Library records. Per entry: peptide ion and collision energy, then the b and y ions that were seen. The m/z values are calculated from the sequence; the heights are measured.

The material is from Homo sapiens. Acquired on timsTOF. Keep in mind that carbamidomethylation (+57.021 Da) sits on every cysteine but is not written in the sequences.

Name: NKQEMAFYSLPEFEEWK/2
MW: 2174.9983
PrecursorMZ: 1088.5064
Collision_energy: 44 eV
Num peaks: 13
500.246 352 b(4)
591.277 447 y(4)
631.287 999 b(5)
702.324 457 b(6)
849.392 628 b(7)
964.441 428 y(7)
1012.456 266 b(8)
1077.525 790 y(8)
1164.557 590 y(9)
1212.572 723 b(10)
1309.625 638 b(11)
1474.689 438 y(11)
1545.726 638 y(12)

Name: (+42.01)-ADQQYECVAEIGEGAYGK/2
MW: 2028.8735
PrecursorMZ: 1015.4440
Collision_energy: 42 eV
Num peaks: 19
357.140 548 b(3)
367.198 999 y(3)
438.235 566 y(4)
485.199 477 b(4)
495.256 734 y(5)
624.299 477 y(6)
648.262 327 b(5)
681.320 742 y(7)
777.305 619 b(6)
794.404 460 y(8)
923.447 637 y(9)
937.336 681 b(7)
994.484 575 y(10)
1036.404 433 b(8)
1107.441 628 b(9)
1236.484 398 b(10)
1349.568 601 b(11)
1382.626 495 y(13)
1545.689 407 y(14)

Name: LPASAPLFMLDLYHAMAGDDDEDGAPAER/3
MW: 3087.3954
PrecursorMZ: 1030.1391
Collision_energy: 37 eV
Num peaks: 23
440.250 511 b(5)
600.310 473 y(6)
650.387 557 b(7)
785.410 778 b(14)++
797.456 679 b(8)
820.929 633 b(15)++
886.449 412 b(16)++
921.968 999 b(17)++
950.478 618 b(18)++
959.406 221 y(9)
1007.992 450 b(19)++
1041.580 297 b(10)
1074.433 351 y(10)
1123.019 572 b(21)++
1156.607 496 b(11)
1220.015 473 y(22)++
1246.482 526 y(12)
1309.083 366 b(25)++
1325.083 572 y(24)++
1360.602 526 y(25)++
1439.637 762 y(27)++
1448.559 214 y(14)
1488.163 397 y(28)++

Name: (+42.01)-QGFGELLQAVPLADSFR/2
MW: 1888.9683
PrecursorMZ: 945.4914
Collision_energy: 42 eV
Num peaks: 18
375.166 381 b(3)
409.219 279 y(3)
432.188 279 b(4)
524.246 203 y(4)
561.230 300 b(5)
595.283 89 y(5)
674.314 999 b(6)
787.398 415 b(7)
805.420 745 y(7)
904.489 495 y(8)
915.457 377 b(8)
975.526 398 y(9)
986.494 681 b(9)
1085.563 165 b(10)
1103.584 207 y(10)
1182.615 216 b(11)
1216.668 470 y(11)
1329.753 195 y(12)

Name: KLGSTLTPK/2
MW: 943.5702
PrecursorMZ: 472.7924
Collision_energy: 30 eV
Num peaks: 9
244.166 977 y(2)
345.213 699 y(3)
487.287 588 b(5)
559.345 633 y(5)
646.377 810 y(6)
701.419 455 b(7)
703.398 999 y(7)
798.472 555 b(8)
816.483 977 y(8)

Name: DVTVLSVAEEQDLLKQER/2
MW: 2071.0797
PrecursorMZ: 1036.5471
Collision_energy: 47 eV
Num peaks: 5
714.403 999 b(7)
1158.611 562 y(9)
1286.611 291 b(12)
1287.654 385 y(10)
1358.691 375 y(11)

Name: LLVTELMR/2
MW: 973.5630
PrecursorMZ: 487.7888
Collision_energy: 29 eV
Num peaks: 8
227.175 225 b(2)
306.159 45 y(2)
419.243 131 y(3)
427.292 146 b(4)
548.286 297 y(4)
649.334 639 y(5)
748.402 999 y(6)
861.486 111 y(7)

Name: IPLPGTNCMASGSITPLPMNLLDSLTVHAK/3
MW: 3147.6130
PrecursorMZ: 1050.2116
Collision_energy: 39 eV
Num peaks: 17
454.277 294 y(4)
719.890 410 y(13)++
755.441 358 y(7)
824.958 710 y(15)++
853.424 525 b(8)
870.468 399 y(8)
983.552 266 y(9)
984.464 485 b(9)
1047.567 733 y(20)++
1096.636 999 y(10)
1199.555 352 b(12)
1364.677 214 y(26)++
1413.203 294 y(27)++
1466.242 375 b(28)++
1500.719 399 b(15)
1501.761 243 b(29)++
1551.856 225 y(14)